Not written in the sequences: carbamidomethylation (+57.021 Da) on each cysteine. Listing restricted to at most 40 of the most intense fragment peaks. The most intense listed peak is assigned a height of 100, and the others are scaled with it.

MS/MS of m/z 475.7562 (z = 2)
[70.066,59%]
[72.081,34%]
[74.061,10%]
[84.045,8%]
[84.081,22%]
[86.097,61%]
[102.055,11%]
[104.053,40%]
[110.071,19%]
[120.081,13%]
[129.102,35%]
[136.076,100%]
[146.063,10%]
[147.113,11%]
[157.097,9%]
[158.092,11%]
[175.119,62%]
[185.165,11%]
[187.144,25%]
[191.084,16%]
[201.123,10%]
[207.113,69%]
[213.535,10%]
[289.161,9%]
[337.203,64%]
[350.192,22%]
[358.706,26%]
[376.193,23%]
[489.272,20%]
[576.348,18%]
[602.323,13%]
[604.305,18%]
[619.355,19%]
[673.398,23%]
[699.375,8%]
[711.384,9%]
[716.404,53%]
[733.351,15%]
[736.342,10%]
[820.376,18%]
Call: AYPSK(+43.01)SVR 35%
Ions assigned:
175.119,y1
619.355,y5
716.404,y6
358.706,y6++
158.092,y1-NH3
602.323,y5-NH3
699.375,y6-NH3
350.192,y6-NH3++
207.113,a2
70.066,immonium P
72.081,immonium V
136.076,immonium Y

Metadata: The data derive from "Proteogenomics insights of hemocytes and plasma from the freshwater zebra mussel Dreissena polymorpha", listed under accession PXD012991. The origin of the sample is Dreissena polymorpha. The digest was prepared with trypsin. MS used: Q Exactive.